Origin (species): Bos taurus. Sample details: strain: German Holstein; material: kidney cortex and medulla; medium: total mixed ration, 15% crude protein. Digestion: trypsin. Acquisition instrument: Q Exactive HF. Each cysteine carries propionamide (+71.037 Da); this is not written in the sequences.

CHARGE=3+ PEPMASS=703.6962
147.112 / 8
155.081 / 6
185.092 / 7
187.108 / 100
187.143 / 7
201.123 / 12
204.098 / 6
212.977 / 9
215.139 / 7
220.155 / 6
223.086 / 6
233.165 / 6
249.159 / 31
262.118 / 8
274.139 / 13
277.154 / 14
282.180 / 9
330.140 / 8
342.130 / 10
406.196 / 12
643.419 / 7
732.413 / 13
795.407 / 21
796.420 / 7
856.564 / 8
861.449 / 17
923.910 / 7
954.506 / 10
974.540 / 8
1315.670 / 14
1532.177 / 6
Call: VSIFLSM[+15.9949]PDEIETEEIIK 0.90
PTMs: oxidation on M7; Chemical formula: C94H153N19O33S; Error: +3.3 ppm; Bond coverage: 7 of 17; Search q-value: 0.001; From protein: 5-formyltetrahydrofolate cyclo-ligase (MTHFS, Q1RMT3); Protein's organism: Bos taurus; Order not shown by the fragments: V1-S2, I3-M7, P8-E10, T13-E15
Fragment matches: 147.11: y1, 187.11: b2, 187.14: y3++, 201.12: SI internal, 282.18: b3-H2O, 342.13: PDE internal, 732.41: y6, 861.45: y7, 974.54: y8, 1315.67: y11